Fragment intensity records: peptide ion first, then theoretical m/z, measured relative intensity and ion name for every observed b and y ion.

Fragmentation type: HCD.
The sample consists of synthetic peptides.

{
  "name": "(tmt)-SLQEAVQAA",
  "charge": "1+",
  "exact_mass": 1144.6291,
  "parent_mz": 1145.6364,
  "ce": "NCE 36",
  "peakList": [[317.2022, 28.0, "b1"], [430.2863, 28.0, "b2"], [558.3448, 43.0, "b3"], [687.3875, 100.0, "b4"], [758.4246, 89.0, "b5"], [857.4930, 31.0, "b6"], [985.5516, 18.0, "b7"], [1056.5887, 3.0, "b8"]]
}

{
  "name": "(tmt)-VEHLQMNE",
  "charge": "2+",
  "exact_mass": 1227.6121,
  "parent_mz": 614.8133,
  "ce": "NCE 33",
  "peakList": [[148.0604, 1.0, "y1"], [262.1034, 8.0, "y2"], [329.2386, 3.0, "b1"], [354.7157, 17.0, "b4 2+"], [393.1439, 4.0, "y3"], [418.7450, 100.0, "b5 2+"], [458.2812, 18.0, "b2"], [484.2653, 12.0, "b6 2+"], [521.2025, 2.0, "y4"], [541.2867, 9.0, "b7 2+"], [595.3401, 57.0, "b3"], [708.4242, 38.0, "b4"], [836.4828, 16.0, "b5"], [967.5233, 3.0, "b6"]]
}

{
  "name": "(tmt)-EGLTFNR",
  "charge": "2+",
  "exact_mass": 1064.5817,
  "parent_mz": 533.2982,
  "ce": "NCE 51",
  "peakList": [[175.1190, 83.0, "y1"], [289.1619, 10.0, "y2"], [359.2128, 39.0, "b1"], [416.2343, 100.0, "b2"], [436.2303, 8.0, "y3"], [529.3184, 66.0, "b3"], [537.2780, 5.0, "y4"], [630.3660, 20.0, "b4"], [650.3621, 1.0, "y5"], [707.3835, 9.0, "y6"]]
}

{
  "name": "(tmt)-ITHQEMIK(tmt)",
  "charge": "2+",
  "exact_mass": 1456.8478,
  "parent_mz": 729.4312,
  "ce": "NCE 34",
  "peakList": [[343.2543, 96.0, "b1"], [376.2757, 100.0, "y1"], [444.3019, 52.0, "b2"], [489.3598, 43.0, "y2"], [558.3077, 23.0, "y7 2+"], [581.3608, 36.0, "b3"], [620.4003, 35.0, "y3"], [709.4194, 18.0, "b4"], [749.4429, 59.0, "y4"], [838.4620, 42.0, "b5"], [877.5015, 80.0, "y5"], [969.5025, 40.0, "b6"], [1014.5604, 46.0, "y6"], [1082.5865, 26.0, "b7"], [1115.6080, 72.0, "y7"]]
}

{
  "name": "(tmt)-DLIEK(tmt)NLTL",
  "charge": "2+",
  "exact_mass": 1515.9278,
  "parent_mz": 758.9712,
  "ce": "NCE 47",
  "peakList": [[233.1496, 2.0, "y2"], [345.1971, 100.0, "b1"], [458.2812, 50.0, "b2"], [529.3365, 5.0, "b5 2+"], [571.3653, 21.0, "b3"], [586.3580, 6.0, "b6 2+"], [700.4079, 15.0, "b4"], [817.5345, 1.0, "y5"], [946.5771, 1.0, "y6"]]
}

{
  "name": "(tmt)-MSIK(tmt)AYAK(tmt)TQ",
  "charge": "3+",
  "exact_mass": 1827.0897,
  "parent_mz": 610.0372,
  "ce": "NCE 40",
  "peakList": [[147.0764, 46.0, "y1"], [248.1241, 23.0, "y2"], [361.2107, 99.0, "b1"], [420.2448, 15.0, "y5 2+"], [448.2427, 100.0, "b2"], [459.7960, 57.0, "b4 2+"], [495.3145, 69.0, "b5 2+"], [561.3268, 63.0, "b3"], [576.8462, 67.0, "b6 2+"], [605.3820, 60.0, "y3"], [612.3647, 54.0, "b7 2+"], [634.3923, 43.0, "y7 2+"], [676.4191, 95.0, "y4"], [690.9344, 23.0, "y8 2+"], [734.4504, 79.0, "y9 2+"], [839.4824, 57.0, "y5"], [910.5195, 66.0, "y6"], [918.5847, 19.0, "b4"], [989.6218, 17.0, "b5"], [1152.6852, 18.0, "b6"], [1223.7223, 11.0, "b7"]]
}

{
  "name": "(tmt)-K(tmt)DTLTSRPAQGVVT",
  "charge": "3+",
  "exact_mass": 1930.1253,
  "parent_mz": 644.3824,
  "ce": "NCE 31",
  "peakList": [[120.0655, 20.0, "y1"], [219.1339, 31.1, "y2"], [294.2177, 4.4, "b1 2+"], [351.7312, 100.0, "b2 2+"], [402.2550, 15.6, "b3 2+"], [458.7970, 13.3, "b4 2+"], [509.3209, 6.7, "b5 2+"], [552.8369, 2.2, "b6 2+"], [630.8875, 13.3, "b7 2+"], [671.3723, 2.2, "y7"], [778.9617, 6.7, "b10 2+"], [807.4724, 22.2, "b11 2+"], [857.0066, 68.9, "b12 2+"], [906.5408, 15.6, "b13 2+"], [1015.5531, 4.4, "y10"], [1128.6372, 4.4, "y11"], [1229.6848, 13.3, "y12"]]
}

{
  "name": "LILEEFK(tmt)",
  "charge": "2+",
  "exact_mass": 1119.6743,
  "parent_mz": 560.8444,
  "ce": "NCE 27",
  "peakList": [[227.1754, 100.0, "b2"], [340.2595, 23.0, "b3"], [376.2757, 54.0, "y1"], [391.2183, 7.0, "y4 2+"], [447.7603, 32.0, "y5 2+"], [469.3021, 12.0, "b4"], [504.3024, 6.0, "y6 2+"], [523.3442, 85.0, "y2"], [598.3447, 6.0, "b5"], [652.3867, 96.0, "y3"], [781.4293, 76.0, "y4"], [894.5134, 80.0, "y5"]]
}

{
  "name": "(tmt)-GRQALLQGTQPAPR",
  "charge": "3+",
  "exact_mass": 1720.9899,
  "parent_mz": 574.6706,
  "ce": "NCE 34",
  "peakList": [[175.1190, 24.0, "y1"], [220.6344, 5.0, "y4 2+"], [222.1500, 13.0, "b2 2+"], [272.1717, 19.0, "y2"], [286.1793, 8.0, "b3 2+"], [321.6979, 9.0, "b4 2+"], [343.2088, 3.0, "y3"], [378.2399, 29.0, "b5 2+"], [427.7276, 4.0, "y8 2+"], [434.7820, 34.0, "b6 2+"], [440.2616, 68.0, "y4"], [443.2928, 9.0, "b2"], [498.8112, 38.0, "b7 2+"], [527.3220, 20.0, "b8 2+"], [568.3202, 21.0, "y5"], [577.8458, 30.0, "b9 2+"], [641.8751, 100.0, "b10 2+"], [642.3885, 61.0, "b4"], [669.3679, 13.0, "y6"], [690.4015, 8.0, "b11 2+"], [725.9200, 61.0, "b12 2+"], [726.3893, 81.0, "y7"], [755.4725, 6.0, "b5"], [854.4479, 34.0, "y8"], [868.5566, 5.0, "b6"], [967.5320, 15.0, "y9"], [1279.7117, 3.0, "y12"], [1282.7429, 3.0, "b10"]]
}

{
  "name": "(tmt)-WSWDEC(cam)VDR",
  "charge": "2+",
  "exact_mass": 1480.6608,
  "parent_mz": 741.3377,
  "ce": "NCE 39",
  "peakList": [[175.1190, 100.0, "y1"], [290.1459, 8.0, "y2"], [389.2143, 5.0, "y3"], [416.2495, 23.0, "b1"], [503.2816, 18.0, "b2"], [549.2449, 16.0, "y4"], [678.2875, 28.0, "y5"], [689.3608, 8.0, "b3"], [793.3145, 6.0, "y6"], [804.3878, 40.0, "b4"], [933.4304, 11.0, "b5"], [979.3938, 3.0, "y7"], [1066.4258, 6.0, "y8"], [1093.4611, 6.0, "b6"]]
}

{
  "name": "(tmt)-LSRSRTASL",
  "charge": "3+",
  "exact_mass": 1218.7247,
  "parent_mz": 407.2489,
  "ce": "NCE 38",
  "peakList": [[132.1019, 100.0, "y1"], [219.1339, 60.0, "y2"], [274.1635, 5.5, "y5 2+"], [293.6974, 29.1, "b3 2+"], [337.2133, 9.1, "b4 2+"], [343.2543, 34.5, "b1"], [395.7301, 3.6, "y7 2+"], [415.2639, 9.1, "b5 2+"], [430.2863, 18.2, "b2"], [439.2462, 27.3, "y8 2+"], [465.7878, 7.3, "b6 2+"], [501.3063, 20.0, "b7 2+"], [544.8223, 9.1, "b8 2+"], [547.3198, 9.1, "y5"], [634.3519, 25.5, "y6"], [673.4194, 5.5, "b4"]]
}

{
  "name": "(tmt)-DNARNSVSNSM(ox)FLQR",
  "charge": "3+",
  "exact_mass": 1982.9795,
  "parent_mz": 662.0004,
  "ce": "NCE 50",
  "peakList": [[175.1190, 100.0, "y1"], [303.1775, 11.0, "y2"], [343.6928, 9.0, "b4 2+"], [345.1971, 39.0, "b1"], [400.7143, 5.0, "b5 2+"], [416.2616, 9.0, "y3"], [444.2303, 10.0, "b6 2+"], [456.2238, 2.0, "y7 2+"], [459.2401, 40.0, "b2"], [493.7645, 6.0, "b7 2+"], [530.2772, 33.0, "b3"], [537.2805, 11.0, "b8 2+"], [563.3300, 12.0, "y4"], [594.3019, 27.0, "b9 2+"], [637.8180, 9.0, "b10 2+"], [887.4532, 3.0, "b6"]]
}